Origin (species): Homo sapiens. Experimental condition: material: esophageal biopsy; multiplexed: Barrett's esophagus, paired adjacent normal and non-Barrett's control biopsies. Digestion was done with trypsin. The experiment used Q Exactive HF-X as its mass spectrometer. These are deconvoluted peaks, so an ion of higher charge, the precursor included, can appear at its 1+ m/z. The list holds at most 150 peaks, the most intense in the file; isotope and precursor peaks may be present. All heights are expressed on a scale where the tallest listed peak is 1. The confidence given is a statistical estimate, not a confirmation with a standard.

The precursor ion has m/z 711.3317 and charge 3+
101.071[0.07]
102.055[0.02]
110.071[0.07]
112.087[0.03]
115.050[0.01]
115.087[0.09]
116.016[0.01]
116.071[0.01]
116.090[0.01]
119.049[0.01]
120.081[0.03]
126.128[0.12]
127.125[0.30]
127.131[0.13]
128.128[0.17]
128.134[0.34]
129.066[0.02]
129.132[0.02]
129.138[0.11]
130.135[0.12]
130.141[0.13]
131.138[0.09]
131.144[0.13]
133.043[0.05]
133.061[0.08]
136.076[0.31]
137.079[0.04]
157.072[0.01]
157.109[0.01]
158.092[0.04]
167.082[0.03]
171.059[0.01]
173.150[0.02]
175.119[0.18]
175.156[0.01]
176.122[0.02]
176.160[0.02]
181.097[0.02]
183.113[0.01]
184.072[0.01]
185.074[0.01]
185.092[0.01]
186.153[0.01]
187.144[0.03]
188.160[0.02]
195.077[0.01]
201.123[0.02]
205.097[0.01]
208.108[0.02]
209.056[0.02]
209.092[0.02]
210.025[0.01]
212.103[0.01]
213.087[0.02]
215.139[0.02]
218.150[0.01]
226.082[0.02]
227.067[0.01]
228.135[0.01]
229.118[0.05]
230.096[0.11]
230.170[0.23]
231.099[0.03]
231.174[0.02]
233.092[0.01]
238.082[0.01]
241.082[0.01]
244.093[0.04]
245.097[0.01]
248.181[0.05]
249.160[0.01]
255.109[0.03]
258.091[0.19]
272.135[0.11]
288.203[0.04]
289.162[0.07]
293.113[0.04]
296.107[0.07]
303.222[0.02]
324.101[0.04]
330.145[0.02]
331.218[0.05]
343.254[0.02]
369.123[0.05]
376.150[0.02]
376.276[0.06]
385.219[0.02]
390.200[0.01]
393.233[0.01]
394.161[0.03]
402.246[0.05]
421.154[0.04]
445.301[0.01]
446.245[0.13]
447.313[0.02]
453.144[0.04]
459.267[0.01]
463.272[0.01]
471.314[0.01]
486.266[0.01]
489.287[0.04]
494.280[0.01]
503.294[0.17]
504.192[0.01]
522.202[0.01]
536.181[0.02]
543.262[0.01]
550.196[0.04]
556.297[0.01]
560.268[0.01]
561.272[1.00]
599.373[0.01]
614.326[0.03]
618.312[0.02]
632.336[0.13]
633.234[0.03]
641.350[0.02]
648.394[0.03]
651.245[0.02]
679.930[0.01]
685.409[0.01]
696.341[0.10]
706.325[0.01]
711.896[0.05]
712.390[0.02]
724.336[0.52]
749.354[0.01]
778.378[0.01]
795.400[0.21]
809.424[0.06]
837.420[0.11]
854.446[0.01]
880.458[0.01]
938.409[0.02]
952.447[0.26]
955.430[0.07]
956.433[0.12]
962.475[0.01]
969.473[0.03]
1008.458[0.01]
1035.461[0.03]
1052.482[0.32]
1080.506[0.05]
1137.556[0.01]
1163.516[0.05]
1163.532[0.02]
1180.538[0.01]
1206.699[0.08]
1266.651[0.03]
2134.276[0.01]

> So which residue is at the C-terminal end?
Arginine, symbol R.

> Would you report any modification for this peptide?
Yes, this peptide has a TMT 6/10/11-plex tag on the N-terminus and carbamidomethylation on C9.

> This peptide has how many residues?
Length: 15 residues.

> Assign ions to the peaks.
y1 +R = 175.12, y2 +N = 289.16, y3 +I = 402.25, y4 +T = 503.29, y5 +E = 632.34, y6 +Y = 795.40, y7 +C[Carbamidomethyl] = 955.43, y8 +P = 1052.48, y9 +Q = 1180.54, b1 +[TMT6plex]-T = 331.22, b2 +D = 446.25, b3 +D = 561.27, b4 +Y = 724.34, b5 +L = 837.42, b6 +D = 952.45, b7 +Q = 1080.51, y1-H2O = 157.11, y1-NH3 = 158.09, y2-NH3 = 272.14, y3-NH3 = 385.22, y4-NH3 = 486.27, y5-H2O = 614.33, y6-NH3 = 778.38, y7-NH3 = 938.41, y8-NH3 = 1035.46, y9-NH3 = 1163.52, b3-H2O = 543.26, b4-H2O = 706.33, a1 = 303.22, a4 = 696.34, a5 = 809.42, int TI-CO = 187.14, int LD-CO = 201.12, int ET-H2O = 213.09, int TI = 215.14, int IN = 228.14, int LD = 229.12, int PC[Carbamidomethyl]-CO = 230.10, int ET = 231.10, int DQ = 244.09, int PC[Carbamidomethyl] = 258.09, int YE = 293.11, int C[Carbamidomethyl]Y-CO = 296.11, int C[Carbamidomethyl]Y = 324.10, int YET-H2O = 376.15, int YET = 394.16, int PC[Carbamidomethyl]Y = 421.15, int C[Carbamidomethyl]YE = 453.14, int PC[Carbamidomethyl]YE = 550.20, int PC[Carbamidomethyl]YET = 651.25, immonium Q = 101.07, immonium E = 102.06, immonium R-NH3 = 112.09, immonium C(cam) = 133.04, immonium Y = 136.08, intact tag = 230.17, tag reporter = 126.13, tag reporter = 127.13, tag reporter = 127.13, tag reporter = 128.13, tag reporter = 128.13, tag reporter = 129.13, tag reporter = 129.14, tag reporter = 130.14, tag reporter = 130.14, tag reporter = 131.14, tag reporter = 131.14, immonium Y isotope = 137.08, y1 isotope = 176.12, intact tag isotope = 231.17, int DQ isotope = 245.10

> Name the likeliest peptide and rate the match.
  [TMT6plex]-TDDYLDQPC[Carbamidomethyl]YETINR | very high, 99%

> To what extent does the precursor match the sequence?
Theory gives m/z 711.3316; the error is then +0.1 ppm.